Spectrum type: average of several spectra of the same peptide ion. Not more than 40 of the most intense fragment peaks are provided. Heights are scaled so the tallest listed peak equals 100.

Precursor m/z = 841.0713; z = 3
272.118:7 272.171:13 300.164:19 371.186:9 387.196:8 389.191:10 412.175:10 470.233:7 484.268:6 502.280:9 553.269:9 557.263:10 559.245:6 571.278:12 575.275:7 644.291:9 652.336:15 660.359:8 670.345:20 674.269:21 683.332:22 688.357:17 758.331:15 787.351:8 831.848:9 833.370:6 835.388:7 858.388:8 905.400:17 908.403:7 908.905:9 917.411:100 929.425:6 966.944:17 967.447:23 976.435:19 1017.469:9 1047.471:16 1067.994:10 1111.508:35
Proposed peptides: {"LWSTTVPAQDFDLAAFNSGDHTK": 0.99}
Intensity explained: 82%
Ion assignments: a2 at 272.17 | b2 at 300.16 | int(DLAA) at 371.19 | b3 at 387.20 | int(STTV) at 389.19 | int(PAQD) at 412.18 | b4-H2O at 470.23 | y5 at 557.26 | int(PAQDF) at 559.25 | b5-H2O at 571.28 | y6 at 644.29 | a6 at 660.36 | b6-H2O at 670.35 | int(PAQDFD) at 674.27 | b6 at 688.36 | y7 at 758.33 | y15++ at 833.37 | prec-NH3+++ at 835.39 | y8 at 905.40 | y17-H2O++ at 908.40 | y17-NH3++ at 908.91 | y17++ at 917.41 | y18++ at 966.94 | y18++ isotope at 967.45 | y9 at 976.44 | y19++ at 1017.47 | y10 at 1047.47 | y20++ at 1067.99 | y21++ at 1111.51

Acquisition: Sample from Zea mays. The experiment used CID for fragmentation.